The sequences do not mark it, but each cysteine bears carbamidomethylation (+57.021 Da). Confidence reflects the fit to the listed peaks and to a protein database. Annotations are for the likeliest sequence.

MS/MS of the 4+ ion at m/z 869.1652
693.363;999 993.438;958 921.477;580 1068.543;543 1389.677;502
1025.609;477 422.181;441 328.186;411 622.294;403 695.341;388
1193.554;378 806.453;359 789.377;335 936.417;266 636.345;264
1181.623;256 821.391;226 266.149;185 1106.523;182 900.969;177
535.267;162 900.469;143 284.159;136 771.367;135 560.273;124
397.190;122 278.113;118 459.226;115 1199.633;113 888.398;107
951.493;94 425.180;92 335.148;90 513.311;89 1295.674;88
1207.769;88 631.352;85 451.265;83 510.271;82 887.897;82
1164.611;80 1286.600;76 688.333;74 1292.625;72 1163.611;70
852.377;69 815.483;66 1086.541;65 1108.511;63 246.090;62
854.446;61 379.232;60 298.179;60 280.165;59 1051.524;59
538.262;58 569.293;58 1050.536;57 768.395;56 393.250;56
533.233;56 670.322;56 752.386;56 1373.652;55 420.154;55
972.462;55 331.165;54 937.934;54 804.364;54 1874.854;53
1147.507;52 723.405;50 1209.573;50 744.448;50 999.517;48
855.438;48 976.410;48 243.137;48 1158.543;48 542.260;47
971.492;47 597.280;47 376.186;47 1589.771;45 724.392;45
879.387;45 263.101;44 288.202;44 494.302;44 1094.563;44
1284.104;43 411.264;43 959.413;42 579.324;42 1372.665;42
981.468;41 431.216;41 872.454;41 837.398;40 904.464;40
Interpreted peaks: y2 = 288.202 | y3 = 451.265 | y4 = 579.324 | y5 = 636.345 | y6 = 693.363 | y7 = 806.453 | y8 = 921.477 | y9 = 1068.543 | y10 = 1181.623 | y11 = 1295.674 | b3 = 278.113 | b4 = 425.180 | b5 = 538.262 | b8 = 959.413 | b10 = 1158.543 | b11 = 1286.600 | b15(2+) = 852.377 | b16(2+) = 887.897 | y9-H2O = 1050.536 | y9-NH3 = 1051.524 | y10-H2O = 1163.611 | y10-NH3 = 1164.611 | y28-H2O(2+) = 1589.771 | b16-NH3(2+) = 879.387 | a5 = 510.271 | int LFD = 376.186 | int SSMN = 420.154 | b16(2+)+i = 888.398
Interpretation: GYGFIEYEKAQSSQDAVSSMNLFDLGGQYLR [99%]
PTMs: none; Theoretical neutral mass: 3472.6245 Da; Precursor mass error: +2.1 ppm; Matched intensity: 33%; Bonds covered: 18 of 30; Precursor neutral mass: 3472.632 Da; Order not shown by the fragments: G1-G3, E6-E8, K9-A10, S12-D15, V17-M20, L30-R31

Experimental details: Species listed for the study: Homo sapiens and Mus musculus. Protease used: trypsin. Measurements were performed with Q Exactive as the instrument.